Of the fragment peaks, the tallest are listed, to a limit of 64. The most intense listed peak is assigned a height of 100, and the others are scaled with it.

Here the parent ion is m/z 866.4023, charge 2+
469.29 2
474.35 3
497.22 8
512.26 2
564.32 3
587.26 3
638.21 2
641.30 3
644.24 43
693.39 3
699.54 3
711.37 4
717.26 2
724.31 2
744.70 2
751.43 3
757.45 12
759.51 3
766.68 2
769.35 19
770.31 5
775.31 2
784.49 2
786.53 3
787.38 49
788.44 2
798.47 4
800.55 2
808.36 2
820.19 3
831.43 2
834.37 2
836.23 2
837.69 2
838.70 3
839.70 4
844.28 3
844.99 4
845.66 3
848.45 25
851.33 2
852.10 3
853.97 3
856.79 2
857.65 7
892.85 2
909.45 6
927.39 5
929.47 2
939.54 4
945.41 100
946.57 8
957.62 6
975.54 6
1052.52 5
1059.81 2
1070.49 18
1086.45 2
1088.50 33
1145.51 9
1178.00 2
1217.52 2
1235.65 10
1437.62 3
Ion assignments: 497.22: y4; 644.24: y5; 757.45: y6; 945.41: y8; 1145.51: y10; 587.26: b5; 787.38: b7; 975.54: b9; 1088.50: b10; 1235.65: b11; 1437.62: b13; 927.39: y8-H2O; 769.35: b7-H2O; 1070.49: b10-H2O; 1217.52: b11-H2O; 788.44: b7 13C; 946.57: y8 13C
Plausible peptides: {"ISEEQSISTIFSDFE": 0.90}
Chemical formula: C76H114N16O30; Matched intensity: 67%; Bond coverage: 6 of 14; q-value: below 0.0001; Measured neutral mass: 1730.790 Da

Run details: The study covers Bathymodiolus thermophilus and Bathymodiolus azoricus. Recorded for this sample: material: gill tissue. The proteins had been digested by trypsin. Low-resolution MS/MS; allow 0.5 m/z on fragment masses.